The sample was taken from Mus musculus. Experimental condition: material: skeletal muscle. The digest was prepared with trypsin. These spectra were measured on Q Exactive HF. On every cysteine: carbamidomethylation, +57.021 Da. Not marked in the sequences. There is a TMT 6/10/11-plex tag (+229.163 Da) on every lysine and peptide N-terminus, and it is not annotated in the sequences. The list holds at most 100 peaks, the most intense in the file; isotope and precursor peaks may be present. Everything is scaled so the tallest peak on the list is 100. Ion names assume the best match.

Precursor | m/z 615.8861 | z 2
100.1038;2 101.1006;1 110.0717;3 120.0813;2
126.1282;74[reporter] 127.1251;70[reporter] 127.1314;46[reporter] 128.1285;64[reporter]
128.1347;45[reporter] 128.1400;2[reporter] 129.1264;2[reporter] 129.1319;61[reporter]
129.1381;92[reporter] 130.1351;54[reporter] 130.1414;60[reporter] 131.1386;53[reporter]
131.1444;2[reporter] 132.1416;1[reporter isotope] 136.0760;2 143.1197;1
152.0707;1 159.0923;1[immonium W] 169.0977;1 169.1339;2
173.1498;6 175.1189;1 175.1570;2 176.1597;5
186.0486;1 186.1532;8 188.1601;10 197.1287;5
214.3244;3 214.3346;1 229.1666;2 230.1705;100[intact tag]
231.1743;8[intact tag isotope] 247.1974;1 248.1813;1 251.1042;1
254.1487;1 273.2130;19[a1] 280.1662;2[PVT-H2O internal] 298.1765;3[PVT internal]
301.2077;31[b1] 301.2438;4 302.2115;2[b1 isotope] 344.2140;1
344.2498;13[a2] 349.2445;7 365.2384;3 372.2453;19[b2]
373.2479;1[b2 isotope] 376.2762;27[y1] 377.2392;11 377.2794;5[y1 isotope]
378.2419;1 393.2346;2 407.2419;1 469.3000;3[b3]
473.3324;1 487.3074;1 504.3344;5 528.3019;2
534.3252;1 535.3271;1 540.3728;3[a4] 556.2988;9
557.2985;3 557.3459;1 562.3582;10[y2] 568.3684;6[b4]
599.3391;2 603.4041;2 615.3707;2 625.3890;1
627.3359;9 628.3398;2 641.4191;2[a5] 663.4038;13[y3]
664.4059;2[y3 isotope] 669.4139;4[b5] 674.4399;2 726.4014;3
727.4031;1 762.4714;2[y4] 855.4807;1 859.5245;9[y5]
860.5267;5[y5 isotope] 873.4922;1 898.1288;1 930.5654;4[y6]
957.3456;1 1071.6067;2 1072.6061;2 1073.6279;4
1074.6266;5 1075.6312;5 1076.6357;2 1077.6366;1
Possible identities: {"AAPVTWK": "confident, 99%"}
PTMs: only the fixed ones | Chemical formula: C53[13C]8H97N11[15N]2O13 | Monoisotopic mass: 1229.7538 Da | Mass error: +3.1 ppm | Matched intensity: 85% | Backbone bonds with an ion: 6 of 6 | From protein: Obscurin (Obscn, A2AAJ9) | Residues: 3908-3914 | Taxon: Mus musculus | Stretches of unproven order: none